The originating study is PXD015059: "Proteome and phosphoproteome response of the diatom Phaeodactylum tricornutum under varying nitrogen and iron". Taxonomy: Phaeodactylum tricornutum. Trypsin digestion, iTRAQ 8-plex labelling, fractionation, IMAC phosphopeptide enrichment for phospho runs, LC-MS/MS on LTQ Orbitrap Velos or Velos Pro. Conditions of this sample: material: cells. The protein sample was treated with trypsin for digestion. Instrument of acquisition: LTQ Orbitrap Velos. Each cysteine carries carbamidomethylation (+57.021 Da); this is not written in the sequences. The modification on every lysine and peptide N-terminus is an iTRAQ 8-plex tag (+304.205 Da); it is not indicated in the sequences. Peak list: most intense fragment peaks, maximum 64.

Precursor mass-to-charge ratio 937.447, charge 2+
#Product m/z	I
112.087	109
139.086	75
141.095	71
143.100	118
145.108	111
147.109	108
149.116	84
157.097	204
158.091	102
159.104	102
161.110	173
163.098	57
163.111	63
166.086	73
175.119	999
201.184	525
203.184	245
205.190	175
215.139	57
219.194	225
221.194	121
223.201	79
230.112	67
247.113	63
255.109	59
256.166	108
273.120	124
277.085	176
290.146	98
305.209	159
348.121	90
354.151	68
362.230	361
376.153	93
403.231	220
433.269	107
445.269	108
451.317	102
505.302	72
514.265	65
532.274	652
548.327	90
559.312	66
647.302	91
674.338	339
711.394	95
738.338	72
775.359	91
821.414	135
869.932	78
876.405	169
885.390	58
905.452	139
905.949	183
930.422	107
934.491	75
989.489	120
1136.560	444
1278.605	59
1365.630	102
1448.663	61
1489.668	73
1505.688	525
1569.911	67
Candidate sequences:
  GM(ox)NDFLTQDELDR	0.99
Calculated monoisotopic mass: 1872.8830 Da; Matched intensity: 50%; Bond coverage: 11 of 12; Species: Phaeodactylum tricornutum; Neutral mass: 1872.879 Da
Peak identities: Imm-R-NH3 112.087 | y(1)-NH3 158.091 | y(1) 175.119 | y(2)-NH3 273.120 | y(2) 290.146 | b(1) 362.230 | y(3) 403.231 | b(2)-CH4SO 445.269 | y(4)-H2O 514.265 | y(4) 532.274 | b(3)-CH4SO 559.312 | y(5) 647.302 | b(4)-CH4SO 674.338 | b(4) 738.338 | y(6) 775.359 | b(5)-CH4SO 821.414 | y(7) 876.405 | prec-CH4SO 2+ 905.452 | prec-CH4SO 2+ M+1 905.949 | b(6)-CH4SO 934.491 | y(8) 989.489 | y(9) 1136.560 | y(11) 1365.630 | y(12)-CH4SO 1448.663